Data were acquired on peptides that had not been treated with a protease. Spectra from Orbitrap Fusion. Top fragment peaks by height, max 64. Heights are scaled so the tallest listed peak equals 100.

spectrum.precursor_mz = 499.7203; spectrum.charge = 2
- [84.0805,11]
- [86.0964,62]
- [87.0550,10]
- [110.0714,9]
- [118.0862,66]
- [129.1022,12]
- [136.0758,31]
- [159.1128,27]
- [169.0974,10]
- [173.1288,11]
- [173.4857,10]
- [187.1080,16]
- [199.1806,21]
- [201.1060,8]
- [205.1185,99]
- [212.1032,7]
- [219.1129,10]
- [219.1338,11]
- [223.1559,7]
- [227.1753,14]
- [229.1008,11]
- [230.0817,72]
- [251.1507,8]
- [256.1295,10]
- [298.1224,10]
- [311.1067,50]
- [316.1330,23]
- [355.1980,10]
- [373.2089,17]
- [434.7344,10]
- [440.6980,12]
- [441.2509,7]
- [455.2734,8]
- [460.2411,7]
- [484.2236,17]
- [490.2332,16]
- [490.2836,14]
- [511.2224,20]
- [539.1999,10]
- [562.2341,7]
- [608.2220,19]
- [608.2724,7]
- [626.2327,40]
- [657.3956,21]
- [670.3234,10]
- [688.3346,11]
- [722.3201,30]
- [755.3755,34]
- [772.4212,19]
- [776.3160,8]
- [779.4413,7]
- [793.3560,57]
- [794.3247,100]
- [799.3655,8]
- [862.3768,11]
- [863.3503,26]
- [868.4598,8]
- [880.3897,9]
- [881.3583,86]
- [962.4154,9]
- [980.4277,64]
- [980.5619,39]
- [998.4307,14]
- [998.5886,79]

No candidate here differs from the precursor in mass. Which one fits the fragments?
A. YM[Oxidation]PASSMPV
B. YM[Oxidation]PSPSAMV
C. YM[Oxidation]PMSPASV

Candidate C. For the b and y ions, the match counts are 4 for A, 4 for B and 10 for C.

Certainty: high
Fragment annotation: y1 = 118.09, imm. Y = 136.08, internal-PA = 169.10, y2-H2O = 187.11, internal-PM-CO = 201.11, y2 = 205.12, internal-PM = 229.10, internal-SPA = 256.13, internal-PMS-H2O = 298.12, b2 = 311.11, internal-PMS = 316.13, y4-H2O = 355.20, y4 = 373.21, y5 = 460.24, internal-PMSPA = 484.22, b4 = 539.20, b5-CH4SO = 562.23, b5-H2O = 608.22, b5 = 626.23, y7-H2O = 670.32, y7 = 688.33, b7-H2O = 776.32, b7 = 794.32, b8-H2O = 863.35, b8 = 881.36, precursor = 998.43
Another precursor seems to contribute: YM[Oxidation]LSPNASV, charge 2, m/z 499.24; its peaks: b4 = 511.22, b5 = 608.27, b6 = 722.32, b7 = 793.36, b8 = 880.39